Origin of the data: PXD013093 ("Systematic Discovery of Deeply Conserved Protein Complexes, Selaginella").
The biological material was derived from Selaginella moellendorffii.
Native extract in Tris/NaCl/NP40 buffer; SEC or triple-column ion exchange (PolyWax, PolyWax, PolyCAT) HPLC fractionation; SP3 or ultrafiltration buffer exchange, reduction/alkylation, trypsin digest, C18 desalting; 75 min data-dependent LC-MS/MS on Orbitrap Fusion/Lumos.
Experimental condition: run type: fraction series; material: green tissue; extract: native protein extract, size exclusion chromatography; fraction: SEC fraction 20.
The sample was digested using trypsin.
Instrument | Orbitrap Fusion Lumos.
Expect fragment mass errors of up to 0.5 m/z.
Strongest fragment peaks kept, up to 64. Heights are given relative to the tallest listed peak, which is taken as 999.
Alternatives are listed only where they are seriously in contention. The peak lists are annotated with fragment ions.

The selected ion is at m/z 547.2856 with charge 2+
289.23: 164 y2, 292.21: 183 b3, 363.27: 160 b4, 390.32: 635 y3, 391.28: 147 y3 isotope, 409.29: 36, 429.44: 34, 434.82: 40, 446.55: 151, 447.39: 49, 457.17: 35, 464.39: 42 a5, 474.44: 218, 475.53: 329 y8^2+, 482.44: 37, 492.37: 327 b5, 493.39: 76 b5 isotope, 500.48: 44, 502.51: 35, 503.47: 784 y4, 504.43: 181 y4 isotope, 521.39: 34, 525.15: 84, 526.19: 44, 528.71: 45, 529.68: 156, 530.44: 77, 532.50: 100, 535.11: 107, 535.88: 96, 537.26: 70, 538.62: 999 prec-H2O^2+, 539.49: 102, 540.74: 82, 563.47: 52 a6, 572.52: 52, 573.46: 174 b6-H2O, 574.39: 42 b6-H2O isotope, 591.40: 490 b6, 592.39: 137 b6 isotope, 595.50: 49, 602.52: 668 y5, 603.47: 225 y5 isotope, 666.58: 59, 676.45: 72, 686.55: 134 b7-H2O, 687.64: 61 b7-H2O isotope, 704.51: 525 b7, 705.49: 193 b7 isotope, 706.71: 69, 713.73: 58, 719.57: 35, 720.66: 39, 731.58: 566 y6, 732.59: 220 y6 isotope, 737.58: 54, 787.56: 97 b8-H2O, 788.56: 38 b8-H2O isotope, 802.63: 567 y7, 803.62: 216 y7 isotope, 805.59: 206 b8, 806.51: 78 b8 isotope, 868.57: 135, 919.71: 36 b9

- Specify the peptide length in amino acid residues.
  Residue count: 10.

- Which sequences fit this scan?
  #1 SGFAEVLTNR (high)

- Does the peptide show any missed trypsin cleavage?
  No missed sites.

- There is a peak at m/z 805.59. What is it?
  m/z 805.59 is b8: the first 8 residues (SGFAEVLT), charge 1+.

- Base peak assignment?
  Identity of m/z 538.62: prec-H2O^2+ - the whole peptide after loss of water.

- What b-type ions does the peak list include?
  b3, b4, b5, b6, b7, b8 and b9.